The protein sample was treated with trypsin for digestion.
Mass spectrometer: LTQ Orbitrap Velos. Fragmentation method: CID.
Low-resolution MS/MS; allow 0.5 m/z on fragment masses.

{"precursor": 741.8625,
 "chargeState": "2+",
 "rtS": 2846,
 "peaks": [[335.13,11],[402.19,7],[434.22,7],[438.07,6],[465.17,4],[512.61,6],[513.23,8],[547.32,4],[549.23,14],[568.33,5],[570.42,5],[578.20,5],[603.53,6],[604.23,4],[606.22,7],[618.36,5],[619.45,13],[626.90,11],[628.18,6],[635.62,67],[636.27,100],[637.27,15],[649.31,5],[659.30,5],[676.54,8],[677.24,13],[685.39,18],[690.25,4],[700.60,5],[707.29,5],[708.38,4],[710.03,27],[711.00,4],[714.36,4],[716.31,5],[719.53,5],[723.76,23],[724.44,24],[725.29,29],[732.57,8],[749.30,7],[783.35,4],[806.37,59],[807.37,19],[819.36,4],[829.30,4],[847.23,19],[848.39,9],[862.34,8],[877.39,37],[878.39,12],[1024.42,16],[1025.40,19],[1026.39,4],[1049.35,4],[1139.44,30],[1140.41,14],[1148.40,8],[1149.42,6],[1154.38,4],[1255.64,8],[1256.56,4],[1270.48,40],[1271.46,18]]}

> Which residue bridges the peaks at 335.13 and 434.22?
Subtraction gives 99.09, which matches the residue mass of valine (V) (99.07).

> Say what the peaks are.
{"335.13": "y3+ +TSK", "434.22": "y4+ +V", "549.23": "y5+ +D", "636.27": "y6+ +S", "749.30": "y7+ +I", "806.37": "y8+ +G", "877.39": "y9+ +A", "1024.42": "y10+ +M[Oxidation]", "1139.44": "y11+ +D", "1270.48": "y12+ +M", "635.62": "y12++", "685.39": "y13++ +V", "606.22": "b5+", "677.24": "b6+ +A", "847.23": "b8+ +GI", "1049.35": "b10+ +SD", "1148.40": "b11+ +V", "626.90": "y12-H2O++", "659.30": "b6-H2O+", "716.31": "b7-H2O+", "829.30": "b8-H2O+", "578.20": "a5+", "649.31": "a6+", "819.36": "a8+", "732.57": "parent-H2O++", "637.27": "y6+ M+1", "807.37": "y8+ M+1", "848.39": "b8+ M+1", "878.39": "y9+ M+1", "1140.41": "y11+ M+1", "1149.42": "b11+ M+1", "1271.46": "y12+ M+1"}

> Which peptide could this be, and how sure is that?
IVMDM[Oxidation]AGISDVTSK
Probability correct: 0.99
Close rivals: -

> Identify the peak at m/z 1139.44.
Peak m/z 1139.44 -> y11+: the last 11 residues (DMAGISDVTSK), charge 1+.